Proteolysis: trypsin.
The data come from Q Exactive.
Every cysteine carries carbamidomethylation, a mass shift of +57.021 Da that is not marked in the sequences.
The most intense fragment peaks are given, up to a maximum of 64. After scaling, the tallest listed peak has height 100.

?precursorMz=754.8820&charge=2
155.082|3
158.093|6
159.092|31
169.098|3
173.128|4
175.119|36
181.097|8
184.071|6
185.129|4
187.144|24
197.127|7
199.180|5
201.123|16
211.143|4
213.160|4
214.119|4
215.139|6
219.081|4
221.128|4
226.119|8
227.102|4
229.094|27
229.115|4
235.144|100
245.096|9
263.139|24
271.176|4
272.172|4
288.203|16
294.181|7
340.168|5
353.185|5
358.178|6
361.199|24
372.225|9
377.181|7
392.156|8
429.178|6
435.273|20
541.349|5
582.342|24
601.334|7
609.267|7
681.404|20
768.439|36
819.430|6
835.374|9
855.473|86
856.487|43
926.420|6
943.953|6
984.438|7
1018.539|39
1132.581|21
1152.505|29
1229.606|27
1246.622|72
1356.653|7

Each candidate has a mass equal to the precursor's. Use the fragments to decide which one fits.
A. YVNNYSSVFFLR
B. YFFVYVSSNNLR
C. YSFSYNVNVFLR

Answer A: YVNNYSSVFFLR. b and y ion matches: 12 for A, 2 for B and 3 for C.

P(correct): 0.99
Identified fragments: y1 (175.119) | y2 (288.203) | y3 (435.273) | y4 (582.342) | y5 (681.404) | y6 (768.439) | y7 (855.473) | y8 (1018.539) | y9 (1132.581) | y10 (1246.622) | b2 (263.139) | b3 (377.181) | y1-NH3 (158.093) | y2-NH3 (271.176) | y10-NH3 (1229.606) | a2 (235.144) | internal-VN (214.119) | internal-NN (229.094) | internal-NNY (392.156)